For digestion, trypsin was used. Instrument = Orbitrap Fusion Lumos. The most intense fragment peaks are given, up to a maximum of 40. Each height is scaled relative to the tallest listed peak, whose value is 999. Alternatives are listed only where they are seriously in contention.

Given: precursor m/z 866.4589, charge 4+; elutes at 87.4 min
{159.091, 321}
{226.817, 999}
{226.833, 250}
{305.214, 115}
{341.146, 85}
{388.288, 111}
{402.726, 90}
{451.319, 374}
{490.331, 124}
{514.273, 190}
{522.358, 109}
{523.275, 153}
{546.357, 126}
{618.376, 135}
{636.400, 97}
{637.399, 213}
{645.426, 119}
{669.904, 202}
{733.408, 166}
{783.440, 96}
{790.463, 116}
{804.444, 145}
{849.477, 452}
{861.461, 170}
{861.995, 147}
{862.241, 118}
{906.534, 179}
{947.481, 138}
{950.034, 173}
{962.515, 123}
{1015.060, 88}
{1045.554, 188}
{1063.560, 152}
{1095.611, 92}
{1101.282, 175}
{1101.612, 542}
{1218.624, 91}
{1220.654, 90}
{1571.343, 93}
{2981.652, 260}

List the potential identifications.
(tmtpro)-EAIDAGTTWWEGDLFQGK(tmtpro)PDWK(tmtpro), 0.99

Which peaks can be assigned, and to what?
849.477 (y4), 451.319 (y1), 159.091 (imm W), 637.399 (y2), 669.904 (y6++), 1045.554 (b8-H2O), 950.034 (y11++), 861.461 (b6), 733.408 (b4), 1063.560 (b8), 804.444 (b5), 618.376 (b3), 962.515 (b7), 305.214 (intact tag)